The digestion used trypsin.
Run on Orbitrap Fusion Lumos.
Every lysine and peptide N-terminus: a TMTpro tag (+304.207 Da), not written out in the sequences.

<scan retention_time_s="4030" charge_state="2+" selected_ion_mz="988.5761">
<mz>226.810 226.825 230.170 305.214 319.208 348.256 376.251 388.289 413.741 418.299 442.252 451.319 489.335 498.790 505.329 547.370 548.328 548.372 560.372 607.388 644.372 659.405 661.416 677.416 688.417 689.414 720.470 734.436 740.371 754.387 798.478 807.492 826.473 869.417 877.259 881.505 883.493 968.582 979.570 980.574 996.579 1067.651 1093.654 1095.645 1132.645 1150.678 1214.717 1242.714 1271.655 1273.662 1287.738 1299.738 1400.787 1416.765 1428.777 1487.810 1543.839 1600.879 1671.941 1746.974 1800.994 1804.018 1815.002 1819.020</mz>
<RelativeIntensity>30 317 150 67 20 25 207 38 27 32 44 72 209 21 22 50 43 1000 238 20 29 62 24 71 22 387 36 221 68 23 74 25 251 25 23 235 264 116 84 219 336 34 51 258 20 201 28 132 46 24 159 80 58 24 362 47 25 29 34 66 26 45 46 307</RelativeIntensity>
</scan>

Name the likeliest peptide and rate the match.
ALAEHGIVFGEPK 0.99

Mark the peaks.
451.319 [y1] | 548.372 [y2] | 677.416 [y3] | 734.436 [y4] | 881.505 [y5] | 980.574 [y6] | 1093.654 [y7] | 1150.678 [y8] | 1287.738 [y9] | 644.372 [y9++] | 1487.810 [y11] | 376.251 [b1] | 489.335 [b2] | 560.372 [b3] | 689.414 [b4] | 826.473 [b5] | 883.493 [b6] | 442.252 [b6++] | 996.579 [b7] | 498.790 [b7++] | 1095.645 [b8] | 548.328 [b8++] | 1242.714 [b9] | 1299.738 [b10] | 1428.777 [b11] | 659.405 [y3-H2O] | 348.256 [a1] | 661.416 [a4] | 798.478 [a5] | 968.582 [a7] | 1067.651 [a8] | 1214.717 [a9] | 1400.787 [a11] | 979.570 [precursor-H2O++] | 305.214 [cleaved tag]

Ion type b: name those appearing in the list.
b1, b2, b3, b4, b5, b6, b7, b8, b9, b10 and b11.

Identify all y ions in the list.
y1, y2, y3, y4, y5, y6, y7, y8, y9 and y11.

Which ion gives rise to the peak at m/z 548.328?
That's b8++ at m/z 548.328, in other words the first 8 residues (ALAEHGIV), charge 2+.